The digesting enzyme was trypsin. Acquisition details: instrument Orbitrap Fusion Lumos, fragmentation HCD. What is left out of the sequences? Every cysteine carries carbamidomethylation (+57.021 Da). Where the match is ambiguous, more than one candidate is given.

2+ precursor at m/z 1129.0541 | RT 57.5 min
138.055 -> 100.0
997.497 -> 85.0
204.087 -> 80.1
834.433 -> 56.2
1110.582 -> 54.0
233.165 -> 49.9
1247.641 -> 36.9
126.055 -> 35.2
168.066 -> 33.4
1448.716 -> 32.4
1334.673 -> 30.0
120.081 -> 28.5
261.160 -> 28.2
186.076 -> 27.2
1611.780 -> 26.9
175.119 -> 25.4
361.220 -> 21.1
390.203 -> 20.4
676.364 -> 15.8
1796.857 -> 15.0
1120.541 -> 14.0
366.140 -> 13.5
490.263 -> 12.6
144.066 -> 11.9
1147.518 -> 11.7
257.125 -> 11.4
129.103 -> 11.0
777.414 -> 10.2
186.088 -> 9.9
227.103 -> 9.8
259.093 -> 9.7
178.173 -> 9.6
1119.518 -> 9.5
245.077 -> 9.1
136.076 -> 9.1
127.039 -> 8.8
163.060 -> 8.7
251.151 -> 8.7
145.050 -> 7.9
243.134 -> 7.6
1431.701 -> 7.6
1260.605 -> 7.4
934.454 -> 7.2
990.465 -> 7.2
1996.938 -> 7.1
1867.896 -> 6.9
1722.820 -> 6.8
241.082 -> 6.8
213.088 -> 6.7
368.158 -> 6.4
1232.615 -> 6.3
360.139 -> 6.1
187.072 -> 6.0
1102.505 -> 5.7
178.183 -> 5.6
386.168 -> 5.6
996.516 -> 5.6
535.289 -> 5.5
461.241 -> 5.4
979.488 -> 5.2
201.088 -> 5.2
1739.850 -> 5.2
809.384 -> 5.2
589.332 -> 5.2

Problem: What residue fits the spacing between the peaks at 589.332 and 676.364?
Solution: Observed difference: 87.032. Matching residue: serine (S). Residue mass: 87.032.

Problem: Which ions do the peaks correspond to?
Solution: 120.08 is immonium F | 136.08 is immonium Y | 175.12 is y1 | 186.09 is GQ internal | 201.09 is EA internal | 233.17 is a2 | 243.13 is IE internal | 251.15 is HL internal | 257.13 is AGQ internal | 261.16 is b2 | 361.22 is y3 | 386.17 is EAGQ internal | 390.20 is b3 | 461.24 is b4 | 490.26 is y4 | 589.33 is y5 | 676.36 is y6 | 777.41 is y7 | 809.38 is b7 | 834.43 is y8 | 934.45 is y17(2+) | 979.49 is y9-H2O | 990.47 is y18-NH3(2+) | 997.50 is y9 | 1110.58 is y10 | 1119.52 is a10 | 1120.54 is parent-NH3(2+) | 1147.52 is b10 | 1232.62 is a11 | 1247.64 is y11 | 1260.61 is b11 | 1334.67 is y12 | 1431.70 is y13-NH3 | 1448.72 is y13 | 1611.78 is y14 | 1722.82 is y15-NH3 | 1739.85 is y15 | 1796.86 is y16 | 1867.90 is y17 | 1996.94 is y18

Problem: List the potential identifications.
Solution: FIEAGQYNSHLYGTSVQ(deam)SVR
Probability: 99%